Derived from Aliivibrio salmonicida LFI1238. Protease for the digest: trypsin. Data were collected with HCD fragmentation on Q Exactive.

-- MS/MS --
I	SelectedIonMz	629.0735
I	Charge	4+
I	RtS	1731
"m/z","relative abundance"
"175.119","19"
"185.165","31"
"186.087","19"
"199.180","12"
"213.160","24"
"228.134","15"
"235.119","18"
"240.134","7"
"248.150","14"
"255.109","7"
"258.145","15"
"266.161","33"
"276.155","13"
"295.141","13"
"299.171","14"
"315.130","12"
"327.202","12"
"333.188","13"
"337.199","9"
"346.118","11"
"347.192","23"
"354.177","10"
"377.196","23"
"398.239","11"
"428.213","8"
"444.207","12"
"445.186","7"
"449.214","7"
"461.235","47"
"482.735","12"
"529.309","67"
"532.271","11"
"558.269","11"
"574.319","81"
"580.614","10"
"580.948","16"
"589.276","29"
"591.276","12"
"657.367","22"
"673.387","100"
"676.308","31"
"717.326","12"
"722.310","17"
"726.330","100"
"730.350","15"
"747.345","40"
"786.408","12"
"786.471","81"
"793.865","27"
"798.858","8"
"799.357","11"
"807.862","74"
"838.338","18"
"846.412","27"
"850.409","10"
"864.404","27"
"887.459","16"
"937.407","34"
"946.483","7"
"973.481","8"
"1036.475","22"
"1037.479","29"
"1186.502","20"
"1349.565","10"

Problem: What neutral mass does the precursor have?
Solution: Take the m/z, subtract 1.00728, multiply what remains by 4, and you get 2512.265 Da.

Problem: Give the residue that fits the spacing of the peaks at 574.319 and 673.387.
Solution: The separation is 99.068, consistent with valine (V) at residue mass 99.068.

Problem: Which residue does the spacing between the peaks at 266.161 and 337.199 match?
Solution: The spacing comes out at 71.038. That corresponds to alanine (A), residue mass 71.037.

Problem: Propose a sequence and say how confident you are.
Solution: HKAEYTPHVDTGDYIIVINAEK - confident, 99%

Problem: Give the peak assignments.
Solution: 185.165 (IV-CO internal), 213.160 (IV internal), 228.134 (IN internal), 235.119 (PH internal), 248.150 (b2-H2O), 258.145 (y2-H2O), 266.161 (b2), 276.155 (y2), 299.171 (INA internal), 315.130 (NAE internal), 327.202 (VIN internal), 337.199 (b3), 347.192 (y3), 398.239 (VINA internal), 428.213 (INAE internal), 444.207 (y4-NH3), 449.214 (b4-NH3), 461.235 (y4), 482.735 (b8²⁺), 532.271 (b9²⁺), 574.319 (y5), 673.387 (y6), 717.326 (b13-H2O²⁺), 726.330 (b13²⁺), 730.350 (b6), 786.471 (y7), 798.858 (b14-H2O²⁺), 799.357 (b14-H2O²⁺+i), 807.862 (b14²⁺), 864.404 (b15²⁺)
Apparently also in the isolation window: NAC(+57.02)VLLNDTTEQPVGTR/3 at m/z 629.98, with 175.119 (y1), 186.087 (b2), 333.188 (y3), 346.118 (b3), 445.186 (b4), 529.309 (y5), 558.269 (b5), 657.367 (y6), 786.408 (y7), 887.459 (y8)